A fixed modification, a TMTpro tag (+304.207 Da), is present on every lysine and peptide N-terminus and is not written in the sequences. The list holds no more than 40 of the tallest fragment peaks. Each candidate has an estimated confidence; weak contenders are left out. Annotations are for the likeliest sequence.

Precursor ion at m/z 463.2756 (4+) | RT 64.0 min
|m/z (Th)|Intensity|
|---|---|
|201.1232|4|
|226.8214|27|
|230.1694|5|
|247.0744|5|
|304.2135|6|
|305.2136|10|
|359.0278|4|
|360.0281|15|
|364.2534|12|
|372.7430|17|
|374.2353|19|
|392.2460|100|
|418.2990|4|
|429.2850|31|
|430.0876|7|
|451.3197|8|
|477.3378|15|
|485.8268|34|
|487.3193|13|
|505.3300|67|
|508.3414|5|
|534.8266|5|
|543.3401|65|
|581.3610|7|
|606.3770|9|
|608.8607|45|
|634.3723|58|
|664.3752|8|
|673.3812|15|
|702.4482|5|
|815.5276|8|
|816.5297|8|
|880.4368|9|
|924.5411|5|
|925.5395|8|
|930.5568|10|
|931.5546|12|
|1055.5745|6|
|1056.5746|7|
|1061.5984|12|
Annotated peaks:
y2++ +KR 304.2135
y3++ +H 372.7430
y4++ +L 429.2850
y5++ +I 485.8268
y6++ +D 543.3401
y7++ +M 608.8607
y8++ +E 673.3812
b1 +S 392.2460
b2 +L 505.3300
b3 +E 634.3723
b5 +MD 880.4368
y6-NH3++ 534.8266
y8-H2O++ 664.3752
b2-H2O 487.3193
a1 364.2534
a2 477.3378
a3 606.3770
prec++ 925.5395
internal MD 247.0744
intact tag 305.2136
Putative peptide: SLEMDILHKR 0.99
Molecular formula: C69[13C]14H142N18[15N]4O22S
Precursor mass error: -0.4 ppm
Bond coverage: 8 of 9
Residues the ladder does not order: K9-R10

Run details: The sample was obtained from Bdellovibrio bacteriovorus HD100. Sample details: strain: HD100 and K-12 MG1655; material: cell pellet; genotype: wild type; medium: Ca/HEPES buffer. The proteins had been digested by trypsin. The instrument was Orbitrap Fusion Lumos.